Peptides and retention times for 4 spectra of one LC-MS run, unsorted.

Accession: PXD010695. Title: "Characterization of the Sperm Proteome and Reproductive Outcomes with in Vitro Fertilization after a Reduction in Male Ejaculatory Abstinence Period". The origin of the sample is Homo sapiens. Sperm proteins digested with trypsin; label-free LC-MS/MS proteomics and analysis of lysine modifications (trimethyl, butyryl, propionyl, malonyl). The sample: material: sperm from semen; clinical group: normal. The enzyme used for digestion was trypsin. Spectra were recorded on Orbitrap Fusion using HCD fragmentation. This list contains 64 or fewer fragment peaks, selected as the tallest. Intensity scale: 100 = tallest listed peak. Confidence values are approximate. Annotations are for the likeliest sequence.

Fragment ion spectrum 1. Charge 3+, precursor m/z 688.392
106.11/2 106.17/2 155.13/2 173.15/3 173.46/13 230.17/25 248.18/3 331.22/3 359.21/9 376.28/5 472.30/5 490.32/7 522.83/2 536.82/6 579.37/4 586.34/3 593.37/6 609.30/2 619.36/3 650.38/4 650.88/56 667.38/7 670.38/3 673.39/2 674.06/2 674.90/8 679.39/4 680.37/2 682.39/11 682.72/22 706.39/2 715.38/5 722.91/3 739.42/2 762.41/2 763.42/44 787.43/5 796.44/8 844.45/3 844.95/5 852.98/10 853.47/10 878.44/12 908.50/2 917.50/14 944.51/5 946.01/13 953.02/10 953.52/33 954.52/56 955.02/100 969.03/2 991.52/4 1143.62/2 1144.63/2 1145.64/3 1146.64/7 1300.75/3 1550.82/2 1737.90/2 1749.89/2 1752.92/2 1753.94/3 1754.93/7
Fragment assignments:
376.28 y1
490.32 y2
619.36 y3
706.39 y4
763.42 y5
878.44 y6
991.52 y7
674.90 y8^2+
739.42 y9^2+
796.44 y10^2+
852.98 y11^2+
359.21 b1
472.30 b2
586.34 b3
715.38 b4
536.82 b5^2+
593.37 b6^2+
1300.75 b7
650.88 b7^2+
679.39 b8^2+
722.91 b9^2+
787.43 b10^2+
844.45 b11^2+
331.22 a1
682.39 precursor-H2O^3+
682.72 precursor-NH3^3+
230.17 intact tag
844.95 b11^2+ isotope
Suggested sequence: (+229.16)-EINEK(+229.16)IDGSENK(+229.16) (secure, 99%)
RT: 18.2 min

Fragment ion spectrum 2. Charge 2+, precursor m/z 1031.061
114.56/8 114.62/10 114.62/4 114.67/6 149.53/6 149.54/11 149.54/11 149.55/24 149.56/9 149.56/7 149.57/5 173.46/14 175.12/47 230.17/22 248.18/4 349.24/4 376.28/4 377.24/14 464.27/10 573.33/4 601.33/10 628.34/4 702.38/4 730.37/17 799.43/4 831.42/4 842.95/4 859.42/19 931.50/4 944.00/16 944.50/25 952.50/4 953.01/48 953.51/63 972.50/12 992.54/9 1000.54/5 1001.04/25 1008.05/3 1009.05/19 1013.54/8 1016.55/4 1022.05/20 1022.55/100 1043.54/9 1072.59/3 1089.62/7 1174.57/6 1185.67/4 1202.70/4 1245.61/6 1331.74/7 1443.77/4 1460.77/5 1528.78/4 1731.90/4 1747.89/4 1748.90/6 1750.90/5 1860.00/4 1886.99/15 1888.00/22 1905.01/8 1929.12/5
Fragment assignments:
175.12 y1
1089.62 y10
1202.70 y11
1331.74 y12
1460.77 y13
799.43 y14^2+
842.95 y15^2+
377.24 b1
464.27 b2
601.33 b3
730.37 b4
859.42 b5
972.50 b6
1043.54 b7
1174.57 b8
1245.61 b9
1886.99 b15
944.00 b15^2+
1072.59 y10-NH3
1185.67 y11-NH3
1443.77 y13-NH3
1528.78 b12-H2O
349.24 a1
573.33 a3
702.38 a4
831.42 a5
944.50 a6
1022.05 precursor-H2O^2+
1022.55 precursor-NH3^2+
230.17 intact tag
1888.00 b15 isotope
Suggested sequence: (+229.16)-FSHEEIAMATVTALRR (secure, 99%)
RT: 25.2 min

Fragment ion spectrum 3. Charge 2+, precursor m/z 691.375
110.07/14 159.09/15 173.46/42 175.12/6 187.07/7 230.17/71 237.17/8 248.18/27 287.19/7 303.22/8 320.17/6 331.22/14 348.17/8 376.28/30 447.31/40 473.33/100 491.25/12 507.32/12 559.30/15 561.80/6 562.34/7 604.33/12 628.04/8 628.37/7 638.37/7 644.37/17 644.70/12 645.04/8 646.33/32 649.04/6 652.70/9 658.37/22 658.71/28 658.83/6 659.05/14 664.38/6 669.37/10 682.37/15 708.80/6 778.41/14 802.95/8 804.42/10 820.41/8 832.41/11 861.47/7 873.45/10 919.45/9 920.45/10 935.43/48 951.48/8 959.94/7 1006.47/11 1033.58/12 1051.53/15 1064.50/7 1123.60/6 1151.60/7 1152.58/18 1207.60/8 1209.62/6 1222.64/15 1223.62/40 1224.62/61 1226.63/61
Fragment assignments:
376.28 y1
447.31 y2
562.34 y3
778.41 y5
1051.53 y7
331.22 b1
491.25 b2
604.33 b3
820.41 b5
935.43 b6
1006.47 b7
303.22 a1
682.37 precursor-H2O^2+
230.17 intact tag
Suggested sequence: (+229.16)-TC(+57.02)LSEDAK(+229.16) (secure, 99%)
RT: 16.2 min

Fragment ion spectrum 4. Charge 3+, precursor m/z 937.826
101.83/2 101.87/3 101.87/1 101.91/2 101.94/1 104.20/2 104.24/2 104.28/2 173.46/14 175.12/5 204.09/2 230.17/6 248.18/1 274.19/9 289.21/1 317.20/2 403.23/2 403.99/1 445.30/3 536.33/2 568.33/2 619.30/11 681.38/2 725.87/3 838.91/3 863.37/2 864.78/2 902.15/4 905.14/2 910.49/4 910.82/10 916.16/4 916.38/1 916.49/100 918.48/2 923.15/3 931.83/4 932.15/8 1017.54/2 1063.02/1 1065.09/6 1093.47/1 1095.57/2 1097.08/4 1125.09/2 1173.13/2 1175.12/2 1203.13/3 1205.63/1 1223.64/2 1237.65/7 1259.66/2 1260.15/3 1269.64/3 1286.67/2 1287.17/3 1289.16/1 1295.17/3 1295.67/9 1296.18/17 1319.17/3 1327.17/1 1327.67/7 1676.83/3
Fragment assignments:
175.12 y1
274.19 y2
403.23 y3
619.30 y5
863.37 y7
1093.47 y9
725.87 y10^2+
1676.83 y12
838.91 y12^2+
1017.54 y13^2+
1125.09 y15^2+
317.20 b1
568.33 b6^2+
681.38 b8^2+
1097.08 b13^2+
1269.64 b16^2+
1319.17 b17^2+
289.21 a1
916.49 precursor-CH4SO^3+
931.83 precursor-H2O^3+
932.15 precursor-NH3^3+
230.17 intact tag
Suggested sequence: (+229.16)-SM(+15.99)VNTK(+229.16)PEK(+229.16)TEEDSEEVR (secure, 99%)
RT: 13.8 min